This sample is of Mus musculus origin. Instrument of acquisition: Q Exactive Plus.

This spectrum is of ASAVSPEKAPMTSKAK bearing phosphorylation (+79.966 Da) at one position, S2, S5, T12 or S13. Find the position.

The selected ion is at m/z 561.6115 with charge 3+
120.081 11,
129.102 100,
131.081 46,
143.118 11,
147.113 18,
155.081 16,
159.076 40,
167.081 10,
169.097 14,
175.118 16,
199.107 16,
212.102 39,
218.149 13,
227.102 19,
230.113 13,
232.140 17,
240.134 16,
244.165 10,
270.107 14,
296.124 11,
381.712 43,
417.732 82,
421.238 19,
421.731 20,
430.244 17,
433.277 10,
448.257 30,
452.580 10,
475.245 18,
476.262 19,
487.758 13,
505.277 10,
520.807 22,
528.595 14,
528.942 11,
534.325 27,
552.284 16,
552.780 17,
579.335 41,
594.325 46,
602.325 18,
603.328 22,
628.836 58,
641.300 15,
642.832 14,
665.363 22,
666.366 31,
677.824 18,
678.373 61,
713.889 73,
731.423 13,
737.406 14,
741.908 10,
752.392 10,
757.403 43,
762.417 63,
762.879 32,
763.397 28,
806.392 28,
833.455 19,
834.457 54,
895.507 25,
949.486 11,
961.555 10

Assigned site S5: ASAVS[Phospho]PEKAPMTSKAK. The modification must be on S5, not on S2, to fit b2 at 159.076, y12^2+ at 677.824 and y14^2+ at 762.879. Agreement with y7^2+ at 381.712, y11^2+ at 594.325 and y7 at 762.417 is found for S5 but not for T12. Checked against y7^2+ at 381.712, y11^2+ at 594.325 and y7 at 762.417: S5 fits, no fit for S13.

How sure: confident
Fragment assignments: 147.113 y1; 218.149 y2; 433.277 y4; 534.325 y5; 665.363 y6; 762.417 y7; 381.712 y7^2+; 833.455 y8; 961.555 y9; 594.325 y11^2+; 677.824 y12^2+; 762.879 y14^2+; 806.392 y15^2+; 159.076 b2; 230.113 b3; 129.102 y1-H2O; 628.836 y12-H3PO4^2+; 678.373 y13-H3PO4^2+; 713.889 y14-H3PO4^2+; 757.403 y15-H3PO4^2+; 212.102 b3-H2O; 752.392 b8-H3PO4; 131.081 a2; 169.097 AP internal; 199.107 PE-CO internal; 227.102 PE internal